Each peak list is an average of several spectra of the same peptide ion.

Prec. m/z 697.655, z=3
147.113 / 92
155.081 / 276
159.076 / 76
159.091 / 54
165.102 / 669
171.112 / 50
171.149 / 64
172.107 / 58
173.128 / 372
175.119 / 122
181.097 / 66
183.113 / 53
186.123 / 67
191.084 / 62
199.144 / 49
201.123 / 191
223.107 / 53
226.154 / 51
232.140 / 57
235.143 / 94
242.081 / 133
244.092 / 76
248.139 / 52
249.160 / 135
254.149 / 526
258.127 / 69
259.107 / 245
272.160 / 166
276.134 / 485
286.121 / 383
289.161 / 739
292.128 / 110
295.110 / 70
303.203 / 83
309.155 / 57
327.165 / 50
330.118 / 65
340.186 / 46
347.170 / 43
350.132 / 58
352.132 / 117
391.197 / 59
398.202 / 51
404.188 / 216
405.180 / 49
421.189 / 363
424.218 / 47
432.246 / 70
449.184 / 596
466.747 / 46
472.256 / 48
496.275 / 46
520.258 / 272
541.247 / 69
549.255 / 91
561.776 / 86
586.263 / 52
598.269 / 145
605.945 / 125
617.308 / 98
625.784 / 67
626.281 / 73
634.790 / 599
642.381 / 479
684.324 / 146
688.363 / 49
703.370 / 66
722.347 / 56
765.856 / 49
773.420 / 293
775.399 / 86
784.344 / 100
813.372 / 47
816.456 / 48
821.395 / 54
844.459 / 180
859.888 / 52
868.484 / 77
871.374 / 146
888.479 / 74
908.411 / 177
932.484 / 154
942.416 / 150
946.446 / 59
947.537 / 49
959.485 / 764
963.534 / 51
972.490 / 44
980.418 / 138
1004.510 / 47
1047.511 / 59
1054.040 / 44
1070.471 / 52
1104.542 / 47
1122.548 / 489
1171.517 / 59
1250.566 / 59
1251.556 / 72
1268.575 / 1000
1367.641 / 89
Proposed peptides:
1. FQPGMYVPTQASWGHN(+0.98)NR | 0.95
PTMs: deamidation on N16; Elemental formula: C93H131N27O27S; Monoisotopic mass: 2089.9428 Da; Protein's organism: Escherichia coli; Residues the ladder does not order: F1-Q2, G4-M5
Ion assignments:
* 1268.575 = y11
* 289.161 = y2
* 634.790 = y11^2
* 449.184 = PGMY internal
* 276.134 = b2
* 286.121 = PGM internal
* 259.107 = b2-NH3
* 404.188 = y3
* 908.411 = y16^2
* 942.416 = y8
* 684.324 = y12^2
* 871.374 = y7
* 598.269 = y5
* 605.945 = y16^3
* 175.119 = y1
* 352.132 = GMY internal
* 784.344 = y6
* 1367.641 = y12
* 626.281 = y11-NH3^2
* 1251.556 = y11-NH3
* 541.247 = y4
* 625.784 = y11-H2O^2
* 1171.517 = y10
* 1250.566 = y11-H2O
* 309.155 = PTQ-H2O internal
* 159.091 = Imm-W
* 248.139 = a2
* 859.888 = y15^2
* 1070.471 = y9
* 586.263 = y10^2
* 398.202 = PTQA internal
* 327.165 = PTQ internal
* 765.856 = y13^2

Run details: The sample under study is from Escherichia coli. Peptide fragmentation: HCD.